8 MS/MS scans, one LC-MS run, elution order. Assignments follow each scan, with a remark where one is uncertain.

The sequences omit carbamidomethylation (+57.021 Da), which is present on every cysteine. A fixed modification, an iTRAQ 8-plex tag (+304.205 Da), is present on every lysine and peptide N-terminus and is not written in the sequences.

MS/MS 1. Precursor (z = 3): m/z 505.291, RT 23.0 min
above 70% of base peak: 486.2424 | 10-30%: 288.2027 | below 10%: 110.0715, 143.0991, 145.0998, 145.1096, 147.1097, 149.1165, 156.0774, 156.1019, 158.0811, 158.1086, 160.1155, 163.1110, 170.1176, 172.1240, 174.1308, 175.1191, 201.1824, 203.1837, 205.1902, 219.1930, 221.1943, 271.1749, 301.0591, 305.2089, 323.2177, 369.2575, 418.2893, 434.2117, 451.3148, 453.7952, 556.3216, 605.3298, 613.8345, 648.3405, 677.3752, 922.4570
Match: KVCDDLR
Match probability: 0.75
Peak labels:
175.1191: y1 +R
288.2027: y2 +L
369.2575: b1^2+ +K
556.3216: b4^2+ +VCD
613.8345: b5^2+ +D
271.1749: y2-NH3

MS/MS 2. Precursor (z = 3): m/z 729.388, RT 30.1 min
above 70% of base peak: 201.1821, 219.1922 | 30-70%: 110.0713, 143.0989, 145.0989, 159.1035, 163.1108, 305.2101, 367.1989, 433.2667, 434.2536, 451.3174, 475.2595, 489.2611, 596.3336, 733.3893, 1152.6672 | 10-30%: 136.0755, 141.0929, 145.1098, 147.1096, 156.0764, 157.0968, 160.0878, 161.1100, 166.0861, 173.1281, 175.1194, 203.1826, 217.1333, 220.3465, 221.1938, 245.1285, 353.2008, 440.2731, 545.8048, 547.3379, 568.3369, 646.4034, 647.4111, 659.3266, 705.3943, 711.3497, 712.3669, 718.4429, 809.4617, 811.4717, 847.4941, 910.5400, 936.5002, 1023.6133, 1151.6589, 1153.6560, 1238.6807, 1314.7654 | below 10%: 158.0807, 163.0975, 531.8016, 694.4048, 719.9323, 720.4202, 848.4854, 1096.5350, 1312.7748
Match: QYHPFICGANNEK
Match probability: 0.80
Peak labels:
451.3174: y1 +K
694.4048: y3 +NE
936.5002: y6 +GAN
1096.5350: y7 +C
433.2667: b1 +Q
596.3336: b2 +Y
733.3893: b3 +H
367.1989: b3^2+
489.2611: b5^2+ +PF
545.8048: b6^2+ +I
568.3369: a2
705.3943: a3
110.0713: imm H
136.0755: imm Y
305.2101: intact tag

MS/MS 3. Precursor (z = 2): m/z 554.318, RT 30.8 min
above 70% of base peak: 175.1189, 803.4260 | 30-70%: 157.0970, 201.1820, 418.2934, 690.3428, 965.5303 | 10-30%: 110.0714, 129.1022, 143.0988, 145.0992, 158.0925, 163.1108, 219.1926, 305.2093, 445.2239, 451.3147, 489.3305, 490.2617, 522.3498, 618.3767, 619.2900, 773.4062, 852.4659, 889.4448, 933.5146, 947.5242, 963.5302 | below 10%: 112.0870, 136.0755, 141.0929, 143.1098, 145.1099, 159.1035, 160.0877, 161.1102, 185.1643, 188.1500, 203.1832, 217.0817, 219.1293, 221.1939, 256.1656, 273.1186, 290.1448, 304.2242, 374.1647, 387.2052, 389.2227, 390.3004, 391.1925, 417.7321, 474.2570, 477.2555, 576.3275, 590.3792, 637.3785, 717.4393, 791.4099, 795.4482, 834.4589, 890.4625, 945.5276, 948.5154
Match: IAEVTDR
Match probability: 0.80
Peak labels:
175.1189: y1 +R
290.1448: y2 +D
391.1925: y3 +T
490.2617: y4 +V
690.3428: y6 +AE
418.2934: b1 +I
489.3305: b2 +A
618.3767: b3 +E
717.4393: b4 +V
933.5146: b6 +TD
158.0925: y1-NH3
273.1186: y2-NH3
374.1647: y3-NH3
390.3004: a1
590.3792: a3
112.0870: imm R-NH3
305.2093: intact tag

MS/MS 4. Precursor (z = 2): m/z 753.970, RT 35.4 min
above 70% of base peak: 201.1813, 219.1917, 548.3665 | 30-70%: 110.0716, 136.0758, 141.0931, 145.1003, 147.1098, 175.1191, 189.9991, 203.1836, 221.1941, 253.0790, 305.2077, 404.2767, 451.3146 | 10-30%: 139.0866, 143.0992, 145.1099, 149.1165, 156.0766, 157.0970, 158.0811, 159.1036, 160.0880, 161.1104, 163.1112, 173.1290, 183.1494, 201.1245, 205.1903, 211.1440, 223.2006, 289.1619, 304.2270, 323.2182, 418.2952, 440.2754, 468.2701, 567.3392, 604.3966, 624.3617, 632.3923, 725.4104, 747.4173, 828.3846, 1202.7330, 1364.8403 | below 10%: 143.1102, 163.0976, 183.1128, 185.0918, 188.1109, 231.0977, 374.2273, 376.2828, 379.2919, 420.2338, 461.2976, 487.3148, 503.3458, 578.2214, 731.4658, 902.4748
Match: VGRRGEPK
Match probability: 0.45
Close rivals: VVWNRPK, 0.10
More than one sequence is compatible with the scan.
Peak labels, taking the likeliest candidate:
451.3146: y1 +K
548.3665: y2 +P
404.2767: b1 +V
461.2976: b2 +G
376.2828: a1

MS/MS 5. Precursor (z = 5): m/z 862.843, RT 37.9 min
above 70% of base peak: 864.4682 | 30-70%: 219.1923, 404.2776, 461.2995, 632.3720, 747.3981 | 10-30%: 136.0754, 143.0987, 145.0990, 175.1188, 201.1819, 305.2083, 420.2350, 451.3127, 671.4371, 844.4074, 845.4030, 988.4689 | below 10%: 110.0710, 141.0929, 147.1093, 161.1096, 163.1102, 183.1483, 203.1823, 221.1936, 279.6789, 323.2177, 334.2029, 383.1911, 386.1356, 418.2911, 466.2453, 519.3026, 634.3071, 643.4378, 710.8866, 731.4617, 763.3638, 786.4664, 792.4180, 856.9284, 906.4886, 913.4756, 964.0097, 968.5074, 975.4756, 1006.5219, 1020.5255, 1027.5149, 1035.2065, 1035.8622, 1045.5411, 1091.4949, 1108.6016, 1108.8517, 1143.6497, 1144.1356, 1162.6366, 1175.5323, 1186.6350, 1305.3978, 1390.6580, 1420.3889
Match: VGPIDNSGYSNADKEDITLEYKPQEGTTAER
Match probability: 0.90
Calculated mass: 4309.2118 Da
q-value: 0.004
Peak labels:
175.1188: y1 +R
634.3071: y6
763.3638: y7 +E
988.4689: y9 +PQ
710.8866: y10^2+ +K
792.4180: y11^2+ +Y
856.9284: y12^2+ +E
913.4756: y13^2+ +L
964.0097: y14^2+ +T
1035.2065: y22^3+
404.2776: b1 +V
461.2995: b2 +G
671.4371: b4 +PI
786.4664: b5 +D
383.1911: int GPID
136.0754: imm Y

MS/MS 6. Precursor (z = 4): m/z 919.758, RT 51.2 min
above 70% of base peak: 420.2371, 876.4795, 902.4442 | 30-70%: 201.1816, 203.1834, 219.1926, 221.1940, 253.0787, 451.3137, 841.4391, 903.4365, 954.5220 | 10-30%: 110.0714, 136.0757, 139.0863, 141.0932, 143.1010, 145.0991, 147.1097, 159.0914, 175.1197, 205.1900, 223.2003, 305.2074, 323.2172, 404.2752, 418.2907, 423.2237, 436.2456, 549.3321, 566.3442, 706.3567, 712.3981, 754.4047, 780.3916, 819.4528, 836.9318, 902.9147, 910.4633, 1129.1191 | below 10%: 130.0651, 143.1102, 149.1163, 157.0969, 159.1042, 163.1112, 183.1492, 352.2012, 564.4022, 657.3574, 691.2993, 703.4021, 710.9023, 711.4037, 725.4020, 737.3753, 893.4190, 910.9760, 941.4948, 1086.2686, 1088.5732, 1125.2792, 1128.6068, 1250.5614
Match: DPYGPPGKPGIPDIVDWDVDRVDLK
Match probability: 0.90
Calculated mass: 3675.0076 Da
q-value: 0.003
Organism: Penaeus vannamei
Peak labels:
451.3137: y1 +K
564.4022: y2 +L
725.4020: y9^2+
1128.6068: y17^2+
1086.2686: y24^3+
420.2371: b1 +D
737.3753: b4 +PYG
710.9023: b8^2+
136.0757: imm Y
159.0914: imm W
711.4037: b8^2+ M+1

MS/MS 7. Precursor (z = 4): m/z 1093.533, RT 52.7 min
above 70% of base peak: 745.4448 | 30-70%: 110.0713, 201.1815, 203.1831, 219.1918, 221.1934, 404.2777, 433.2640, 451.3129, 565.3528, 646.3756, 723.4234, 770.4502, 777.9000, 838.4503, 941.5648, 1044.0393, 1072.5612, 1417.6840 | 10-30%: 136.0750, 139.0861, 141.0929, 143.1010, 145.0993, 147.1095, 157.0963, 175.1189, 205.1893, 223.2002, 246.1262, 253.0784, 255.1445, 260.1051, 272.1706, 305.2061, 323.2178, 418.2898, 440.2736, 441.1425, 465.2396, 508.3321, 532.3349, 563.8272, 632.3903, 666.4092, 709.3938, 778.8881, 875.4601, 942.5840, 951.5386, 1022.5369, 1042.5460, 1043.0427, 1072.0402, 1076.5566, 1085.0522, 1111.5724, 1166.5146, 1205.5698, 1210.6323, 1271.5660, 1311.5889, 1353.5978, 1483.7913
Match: VLDEIEENGIHIYPLPDCDTDEEEDYKEQVR
Match probability: 0.40
Close rivals: QEDEEDGSDGGSVCSGGPALEEATIRPTRKAAESTR, 0.05
More than one sequence is compatible with the scan.
Peak labels, taking the likeliest candidate:
175.1189: y1 +R
563.8272: y6^2+
1166.5146: y16^2+
1271.5660: y18^2+ +PL
404.2777: b1 +V
632.3903: b3 +LD
110.0713: imm H
136.0750: imm Y

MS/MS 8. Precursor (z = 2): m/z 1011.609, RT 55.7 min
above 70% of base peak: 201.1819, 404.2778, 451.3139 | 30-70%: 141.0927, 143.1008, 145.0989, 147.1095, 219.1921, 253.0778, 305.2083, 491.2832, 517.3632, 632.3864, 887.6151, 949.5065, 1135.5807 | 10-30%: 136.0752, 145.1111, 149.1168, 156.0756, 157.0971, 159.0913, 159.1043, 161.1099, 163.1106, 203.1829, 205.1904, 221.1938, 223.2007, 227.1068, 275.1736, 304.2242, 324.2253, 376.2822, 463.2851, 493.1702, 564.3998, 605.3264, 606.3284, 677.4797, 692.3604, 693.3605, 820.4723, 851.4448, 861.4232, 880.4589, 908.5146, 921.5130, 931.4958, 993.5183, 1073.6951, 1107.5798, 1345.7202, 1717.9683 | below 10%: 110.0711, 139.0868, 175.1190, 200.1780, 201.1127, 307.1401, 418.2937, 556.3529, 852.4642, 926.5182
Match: VLDTSEWPLLLK
Match probability: 0.99
Calculated mass: 2021.2022 Da
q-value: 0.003
Organism: Penaeus vannamei
Peak labels:
451.3139: y1 +K
564.3998: y2 +L
677.4797: y3 +L
887.6151: y5 +PL
1073.6951: y6 +W
404.2778: b1 +V
517.3632: b2 +L
632.3864: b3 +D
820.4723: b5 +TS
949.5065: b6 +E
1135.5807: b7 +W
1345.7202: b9 +PL
931.4958: b6-H2O
376.2822: a1
921.5130: a6
324.2253: int PLL
159.0913: imm W
305.2083: intact tag

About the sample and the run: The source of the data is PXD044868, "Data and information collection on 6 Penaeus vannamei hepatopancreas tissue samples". The sample comes from Penaeus vannamei. Conditions of this sample: material: hepatopancreas; treatment: white spot syndrome virus infection; time: 12 h post infection. Proteins were cut into peptides with trypsin. The mass spectrometer used for acquisition was Q Exactive HF.